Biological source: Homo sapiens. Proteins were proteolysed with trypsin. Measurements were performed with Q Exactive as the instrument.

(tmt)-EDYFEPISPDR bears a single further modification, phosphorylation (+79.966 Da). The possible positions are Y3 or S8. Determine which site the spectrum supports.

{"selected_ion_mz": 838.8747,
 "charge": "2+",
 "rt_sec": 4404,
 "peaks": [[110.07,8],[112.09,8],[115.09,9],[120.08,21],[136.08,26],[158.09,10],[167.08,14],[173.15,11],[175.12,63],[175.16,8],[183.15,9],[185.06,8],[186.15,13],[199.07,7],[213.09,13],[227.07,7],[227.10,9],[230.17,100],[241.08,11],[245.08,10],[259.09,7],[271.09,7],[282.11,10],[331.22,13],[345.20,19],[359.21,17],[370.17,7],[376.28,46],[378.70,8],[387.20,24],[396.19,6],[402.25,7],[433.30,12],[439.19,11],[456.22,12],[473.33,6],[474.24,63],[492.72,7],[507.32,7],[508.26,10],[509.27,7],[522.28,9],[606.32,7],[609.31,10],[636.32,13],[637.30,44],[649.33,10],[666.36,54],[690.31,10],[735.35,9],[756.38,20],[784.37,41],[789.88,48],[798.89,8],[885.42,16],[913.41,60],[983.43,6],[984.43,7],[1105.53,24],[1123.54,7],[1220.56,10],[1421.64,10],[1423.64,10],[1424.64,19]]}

The residue carrying it is S8: (tmt)-EDYFEPIS(ph)PDR. Supporting ion data: b3 at 637.30, b4 at 784.37 and b5 at 913.41. Fit: S8, not Y3.

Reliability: very strong, 99%
Marked peaks:
- 230.17: tag ion
- 175.12: y1
- 474.24: b2
- 913.41: b5
- 666.36: y6-H3PO4
- 789.88: p-H3PO4^2
- 637.30: b3
- 784.37: b4
- 136.08: Imm-Y
- 387.20: y3
- 1105.53: b7-H2O
- 120.08: Imm-F
- 756.38: a4
- 359.21: b1
- 885.42: a5
- 331.22: a1
- 213.09: internal PD
- 1220.56: y10-H3PO4
- 158.09: y1-NH3
- 609.31: a3
- 227.10: internal EP
- 112.09: Imm-R-NH3
- 370.17: y3-NH3
- 1123.54: b7